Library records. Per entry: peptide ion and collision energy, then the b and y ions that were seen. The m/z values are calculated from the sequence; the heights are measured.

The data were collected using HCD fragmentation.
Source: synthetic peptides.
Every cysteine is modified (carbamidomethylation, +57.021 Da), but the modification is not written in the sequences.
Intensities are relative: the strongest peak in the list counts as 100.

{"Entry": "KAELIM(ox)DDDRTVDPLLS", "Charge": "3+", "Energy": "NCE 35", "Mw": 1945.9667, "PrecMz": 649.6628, "mz": [106.050,200.139,219.134,329.182,442.266,555.350,602.287,652.811,702.345,759.859,808.385,864.927,932.439], "intensity": [9,4,23,8,9,11,2,8,12,100,31,20,2], "ann": ["y1","b2","y2","b3","b4","b5","b10 2+","b11 2+","b12 2+","b13 2+","b14 2+","b15 2+","b8"]}

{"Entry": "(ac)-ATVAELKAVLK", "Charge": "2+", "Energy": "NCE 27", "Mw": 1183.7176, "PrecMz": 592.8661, "mz": [147.113,215.103,260.197,314.171,359.265,385.208,400.766,413.737,430.302,436.284,463.271,485.818,514.251,536.342,558.397,627.335,671.481,800.524,826.467,871.561,925.535,970.630,1038.619,1071.677], "intensity": [47,51,40,83,10,46,2,2,28,36,2,47,40,88,28,19,29,48,13,100,24,13,10,2], "ann": ["y1","b2","y2","b3","y3","b4","y7 2+","b8 2+","y4","y8 2+","b9 2+","y9 2+","b5","y10 2+","y5","b6","y6","y7","b8","y8","b9","y9","b10","y10"]}

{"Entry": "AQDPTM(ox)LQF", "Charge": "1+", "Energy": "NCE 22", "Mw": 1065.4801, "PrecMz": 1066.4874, "mz": [294.145,554.264,660.266,752.365,773.350,867.392,901.408], "intensity": [2,8,27,75,89,39,100], "ann": ["y2","y4","b6","y6","b7","y7","b8"]}

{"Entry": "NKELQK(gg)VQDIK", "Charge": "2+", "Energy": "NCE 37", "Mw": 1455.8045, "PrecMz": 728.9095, "mz": [147.113,243.145,260.197,372.188,375.224,485.272,503.282,602.351,613.330,844.489,855.468,954.537,972.547,1085.631,1197.622,1214.674], "intensity": [100,71,95,73,33,39,47,49,18,52,16,28,38,70,23,44], "ann": ["y1","b2","y2","b3","y3","b4","y4","y5","b5","y6","b6","b7","y7","y8","b9","y9"]}

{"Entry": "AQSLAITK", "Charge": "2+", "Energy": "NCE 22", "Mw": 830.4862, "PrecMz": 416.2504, "mz": [147.113,200.103,248.160,287.135,361.245,380.732,432.282,545.366,632.398,760.456], "intensity": [2,54,9,5,4,9,7,9,100,1], "ann": ["y1","b2","y2","b3","y3","y7 2+","y4","y5","y6","y7"]}

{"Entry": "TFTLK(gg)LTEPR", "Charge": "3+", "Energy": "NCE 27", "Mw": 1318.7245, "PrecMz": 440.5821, "mz": [175.119,249.123,251.635,272.172,308.177,350.171,401.214,429.246,463.255,485.788,502.262,536.311,609.846,615.346,705.393,857.484], "intensity": [8,34,4,85,2,12,26,29,6,16,100,28,3,74,9,30], "ann": ["y1","b2","y4 2+","y2","y5 2+","b3","y3","y6 2+","b4","y7 2+","y4","y8 2+","y9 2+","y5","b5","y6"]}

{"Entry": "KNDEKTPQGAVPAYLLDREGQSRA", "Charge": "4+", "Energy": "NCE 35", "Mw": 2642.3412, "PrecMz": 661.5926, "mz": [243.145,358.172,402.210,407.209,471.238,487.215,492.592,516.265,518.268,535.267,572.807,584.801,615.310,643.338,647.311,654.339,689.857,716.357,738.384,787.918,803.412,823.436,839.089,851.947,915.977,964.503,1015.027], "intensity": [2,3,13,2,2,4,10,3,4,6,4,4,4,7,2,15,14,4,100,10,4,5,2,26,6,19,4], "ann": ["b2","b3","y7 2+","b7 2+","b8 2+","b4","y13 3+","y9 2+","y5","b10 2+","y10 2+","b11 2+","b5","y18 3+","y6","y11 2+","y12 2+","b6","y13 2+","y14 2+","y7","y15 2+","y23 3+","y16 2+","y17 2+","y18 2+","y19 2+"]}

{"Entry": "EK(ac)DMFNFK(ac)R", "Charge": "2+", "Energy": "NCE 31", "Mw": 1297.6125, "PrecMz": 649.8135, "mz": [175.119,300.155,345.224,415.182,492.293,585.292,606.336,753.404,884.445,999.472], "intensity": [17,12,15,8,23,3,57,66,40,100], "ann": ["y1","b2","y2","b3","y3","y8 2+","y4","y5","y6","y7"]}

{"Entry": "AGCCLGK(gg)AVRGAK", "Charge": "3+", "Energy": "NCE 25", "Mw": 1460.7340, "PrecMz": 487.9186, "mz": [129.066,147.113,275.171,289.096,301.193,422.262,431.272,449.127,450.772,507.314,530.341,562.211,587.330,594.292,601.378,622.803,658.322,667.345,695.856,900.537], "intensity": [15,3,1,15,3,4,2,3,40,32,2,2,100,3,5,1,3,75,72,2], "ann": ["b2","y1","y3","b3","y6 2+","y7 2+","y4","b4","y8 2+","y9 2+","y5","b5","y10 2+","b10 2+","y6","b11 2+","b12 2+","y11 2+","y12 2+","y8"]}

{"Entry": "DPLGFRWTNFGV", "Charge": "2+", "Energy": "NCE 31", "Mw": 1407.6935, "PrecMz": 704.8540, "mz": [118.086,175.108,213.087,322.176,326.171,383.193,436.219,487.248,544.270,617.804,646.315,647.341,686.362,872.441,879.447,973.489,1026.516,1083.537,1087.532,1196.621,1234.600,1291.622], "intensity": [14,34,51,27,32,22,5,9,19,15,11,25,15,9,15,28,22,100,70,24,16,8], "ann": ["y1","y2","b2","y3","b3","b4","y4","b8 2+","b9 2+","b10 2+","b11 2+","y11 2+","b6","b7","y7","b8","y8","y9","b9","y10","b10","b11"]}

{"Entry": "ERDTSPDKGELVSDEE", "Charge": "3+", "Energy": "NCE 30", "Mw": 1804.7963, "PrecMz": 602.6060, "mz": [148.060,277.103,286.151,401.178,479.162,493.731,502.226,558.252,589.258,609.280,614.794,664.328,707.844,765.358,801.337,829.879,929.432,986.454,1115.496], "intensity": [76,11,2,7,9,4,9,33,49,3,52,39,13,100,29,25,7,4,5], "ann": ["y1","y2","b2","b3","y4","b9 2+","b4","b10 2+","b5","y11 2+","b11 2+","b12 2+","b13 2+","b14 2+","b7","b15 2+","b8","b9","b10"]}

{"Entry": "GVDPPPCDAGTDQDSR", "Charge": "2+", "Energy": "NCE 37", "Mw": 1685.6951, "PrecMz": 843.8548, "mz": [157.097,175.119,262.151,272.124,369.177,377.178,466.230,505.237,562.717,611.244,620.263,659.770,708.296,721.311,778.333,849.370,964.397,1124.427,1221.480,1318.533,1415.586], "intensity": [8,5,56,8,7,2,3,24,1,30,4,100,18,4,14,30,17,14,47,24,4], "ann": ["b2","y1","y2","b3","b4","y3","b5","y4","y10 2+","y11 2+","y5","y12 2+","y13 2+","y6","y7","y8","y9","y10","y11","y12","y13"]}

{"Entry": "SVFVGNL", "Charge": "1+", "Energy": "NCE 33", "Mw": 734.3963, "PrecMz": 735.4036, "mz": [187.108,246.145,303.166,334.176,402.235,433.245,490.266,549.303], "intensity": [36,10,10,100,11,5,4,4], "ann": ["b2","y2","y3","b3","y4","b4","b5","y5"]}

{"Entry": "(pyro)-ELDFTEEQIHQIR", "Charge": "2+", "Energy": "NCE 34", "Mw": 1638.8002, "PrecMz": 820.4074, "mz": [175.119,225.123,288.203,340.150,397.735,416.262,462.257,487.219,526.778,553.320,577.302,588.266,650.836,666.405,708.349,717.309,794.463,846.352,923.506,1052.548,1087.494,1153.596,1224.553,1300.664,1352.612,1415.691], "intensity": [41,21,35,46,2,60,6,17,6,100,12,33,6,36,2,4,31,3,37,37,1,30,2,3,2,1], "ann": ["y1","b2","y2","b3","y6 2+","y3","y7 2+","b4","y8 2+","y4","y9 2+","b5","y10 2+","y5","y11 2+","b6","y6","b7","y7","y8","b9","y9","b10","y10","b11","y11"]}